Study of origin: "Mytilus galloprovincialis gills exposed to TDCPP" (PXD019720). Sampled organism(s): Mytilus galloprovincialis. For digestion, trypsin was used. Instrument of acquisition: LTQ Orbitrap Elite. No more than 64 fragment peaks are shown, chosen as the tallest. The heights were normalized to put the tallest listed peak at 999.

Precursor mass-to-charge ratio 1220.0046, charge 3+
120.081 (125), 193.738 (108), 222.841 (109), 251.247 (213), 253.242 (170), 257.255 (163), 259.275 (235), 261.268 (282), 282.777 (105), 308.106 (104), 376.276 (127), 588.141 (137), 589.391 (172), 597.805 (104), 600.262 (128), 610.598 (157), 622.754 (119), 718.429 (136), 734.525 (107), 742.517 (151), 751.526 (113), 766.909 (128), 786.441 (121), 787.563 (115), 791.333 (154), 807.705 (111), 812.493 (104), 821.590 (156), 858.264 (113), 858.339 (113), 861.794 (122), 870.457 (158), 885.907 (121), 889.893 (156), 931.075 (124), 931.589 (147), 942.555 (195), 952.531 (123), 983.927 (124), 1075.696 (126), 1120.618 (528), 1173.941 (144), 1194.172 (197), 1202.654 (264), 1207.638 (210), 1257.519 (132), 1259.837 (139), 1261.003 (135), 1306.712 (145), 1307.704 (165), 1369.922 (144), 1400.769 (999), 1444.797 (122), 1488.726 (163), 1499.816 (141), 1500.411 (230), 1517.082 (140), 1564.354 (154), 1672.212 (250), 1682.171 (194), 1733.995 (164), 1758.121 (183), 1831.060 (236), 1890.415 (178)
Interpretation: [+229.1629]-LRPLSYPQTDVFLVC[+57.0215]FSVVSPASFENVK[+229.1629] (0.90)
PTMs: a TMT 6/10/11-plex tag on the N-terminus, carbamidomethylation on C15 and a TMT 6/10/11-plex tag on K28
Precursor error: +6.5 ppm
Explained intensity: 28%
Bond coverage: 9 of 27
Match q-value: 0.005
Protein's organism: Mytilus galloprovincialis
Neutral mass: 3656.992 Da
Peak assignments:
imm F: 120.081
y1: 376.276
y3: 589.391
y4: 718.429
b6-NH3: 942.555
y6: 952.531
y8: 1120.618
y9: 1207.638
y10: 1306.712
y10 13C: 1307.704
b10: 1400.769
b11: 1499.816